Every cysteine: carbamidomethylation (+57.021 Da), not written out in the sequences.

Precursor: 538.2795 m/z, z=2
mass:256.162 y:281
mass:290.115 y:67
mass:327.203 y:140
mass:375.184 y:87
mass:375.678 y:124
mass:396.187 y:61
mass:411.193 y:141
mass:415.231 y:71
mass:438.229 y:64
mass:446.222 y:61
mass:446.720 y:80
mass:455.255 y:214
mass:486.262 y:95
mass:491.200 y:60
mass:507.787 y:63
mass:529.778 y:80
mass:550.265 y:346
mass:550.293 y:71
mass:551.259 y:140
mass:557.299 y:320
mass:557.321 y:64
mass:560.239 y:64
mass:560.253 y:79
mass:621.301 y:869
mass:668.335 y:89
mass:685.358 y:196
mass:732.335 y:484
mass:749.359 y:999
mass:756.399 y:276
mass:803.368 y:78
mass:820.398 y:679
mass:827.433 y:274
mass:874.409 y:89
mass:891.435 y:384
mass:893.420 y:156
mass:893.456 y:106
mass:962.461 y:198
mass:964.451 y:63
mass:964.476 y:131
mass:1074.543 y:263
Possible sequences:
1) LAAAQAAM(ox)ANK (0.99)
Modifications: oxidation on M8
Molecular formula: C44H78N14O15S
Monoisotopic mass: 1074.5492 Da
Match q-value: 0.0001
Observed mass: 1074.544 Da
Order not fixed by the main ion series: L1-A2, A7-K11
Peak identities:
mz,ion
290.115,int(AAM(ox))
327.203,b4+
375.184,y7++
415.231,y4-CH4SO+
446.222,y9++
550.265,y5+
621.301,y6+
685.358,y7-CH4SO+
732.335,y7-NH3+
749.359,y7+
756.399,y8-CH4SO+
803.368,y8-NH3+
820.398,y8+
827.433,y9-CH4SO+
874.409,y9-NH3+
891.435,y9+

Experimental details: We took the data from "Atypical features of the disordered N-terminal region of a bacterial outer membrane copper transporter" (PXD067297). Species: Caulobacter vibrioides NA1000. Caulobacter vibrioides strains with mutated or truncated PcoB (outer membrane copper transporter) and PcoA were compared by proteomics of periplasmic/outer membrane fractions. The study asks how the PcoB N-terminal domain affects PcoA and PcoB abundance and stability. Recorded for this sample: strain: NA1000; medium: PYE. The digestion used trypsin. Instrument of acquisition: timsTOF Pro.